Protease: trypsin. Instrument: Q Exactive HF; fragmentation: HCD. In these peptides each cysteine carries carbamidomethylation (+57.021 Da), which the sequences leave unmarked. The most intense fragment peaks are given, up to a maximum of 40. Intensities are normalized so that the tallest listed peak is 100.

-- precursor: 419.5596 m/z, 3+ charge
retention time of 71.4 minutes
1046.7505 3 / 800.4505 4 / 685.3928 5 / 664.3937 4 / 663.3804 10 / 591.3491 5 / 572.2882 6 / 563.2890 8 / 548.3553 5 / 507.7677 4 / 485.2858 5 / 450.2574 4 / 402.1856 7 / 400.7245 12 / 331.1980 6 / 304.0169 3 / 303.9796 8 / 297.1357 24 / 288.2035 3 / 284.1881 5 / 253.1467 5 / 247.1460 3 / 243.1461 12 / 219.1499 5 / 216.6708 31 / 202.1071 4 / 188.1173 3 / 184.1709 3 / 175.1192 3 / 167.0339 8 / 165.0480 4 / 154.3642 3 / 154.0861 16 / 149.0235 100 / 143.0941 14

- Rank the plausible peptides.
  LEDVHDFLLR
How sure: 0.99

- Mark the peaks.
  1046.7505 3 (unassigned) / 800.4505 4 (y6) / 685.3928 5 (unassigned) / 664.3937 4 (unassigned) / 663.3804 10 (y5) / 591.3491 5 (unassigned) / 572.2882 6 (y9²⁺) / 563.2890 8 (y9-H2O²⁺) / 548.3553 5 (y4) / 507.7677 4 (y8²⁺) / 485.2858 5 (unassigned) / 450.2574 4 (y7²⁺) / 402.1856 7 (unassigned) / 400.7245 12 (y6²⁺) / 331.1980 6 (unassigned) / 304.0169 3 (unassigned) / 303.9796 8 (unassigned) / 297.1357 24 (unassigned) / 288.2035 3 (y2) / 284.1881 5 (unassigned) / 253.1467 5 (unassigned) / 247.1460 3 (unassigned) / 243.1461 12 (unassigned) / 219.1499 5 (unassigned) / 216.6708 31 (unassigned) / 202.1071 4 (unassigned) / 188.1173 3 (unassigned) / 184.1709 3 (unassigned) / 175.1192 3 (y1) / 167.0339 8 (unassigned) / 165.0480 4 (unassigned) / 154.3642 3 (unassigned) / 154.0861 16 (unassigned) / 149.0235 100 (unassigned) / 143.0941 14 (unassigned)